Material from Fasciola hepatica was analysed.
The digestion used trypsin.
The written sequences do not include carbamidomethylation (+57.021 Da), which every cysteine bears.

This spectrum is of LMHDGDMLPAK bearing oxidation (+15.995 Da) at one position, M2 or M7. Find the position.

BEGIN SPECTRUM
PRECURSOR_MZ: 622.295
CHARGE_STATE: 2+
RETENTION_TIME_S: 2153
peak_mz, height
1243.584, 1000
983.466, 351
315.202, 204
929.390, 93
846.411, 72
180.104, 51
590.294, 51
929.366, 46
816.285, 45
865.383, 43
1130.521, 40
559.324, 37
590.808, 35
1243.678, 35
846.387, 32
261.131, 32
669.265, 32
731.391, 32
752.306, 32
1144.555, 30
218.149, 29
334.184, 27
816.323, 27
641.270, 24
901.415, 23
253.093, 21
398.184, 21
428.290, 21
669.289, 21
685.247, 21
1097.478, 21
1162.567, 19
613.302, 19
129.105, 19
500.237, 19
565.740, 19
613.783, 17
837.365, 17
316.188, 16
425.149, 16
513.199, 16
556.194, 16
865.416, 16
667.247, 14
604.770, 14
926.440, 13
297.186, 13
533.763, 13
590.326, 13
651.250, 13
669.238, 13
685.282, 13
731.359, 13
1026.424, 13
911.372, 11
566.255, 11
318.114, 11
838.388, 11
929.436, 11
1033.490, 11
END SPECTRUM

Localization to M2 is in line with y5 at 559.324, y8 at 846.411 and y9 at 983.466; localization to M7 is not. The modification is located at M2, i.e. LM[Oxidation]HDGDMLPAK.

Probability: 99%
Peak identities: prec at 1243.58, y9 at 983.47, y3 at 315.20, b8 at 929.39, y8 at 846.41, prec-CH4SO^2 at 590.29, b7 at 816.29, b8-CH4SO at 865.38, y5 at 559.32, b2 at 261.13, b7-CH4SO at 752.31, y2 at 218.15, b3-CH4SO at 334.18, b3 at 398.18, y4 at 428.29, b10 at 1097.48, prec-NH3^2 at 613.78, b6-H2O at 667.25, b9 at 1026.42, b8-H2O at 911.37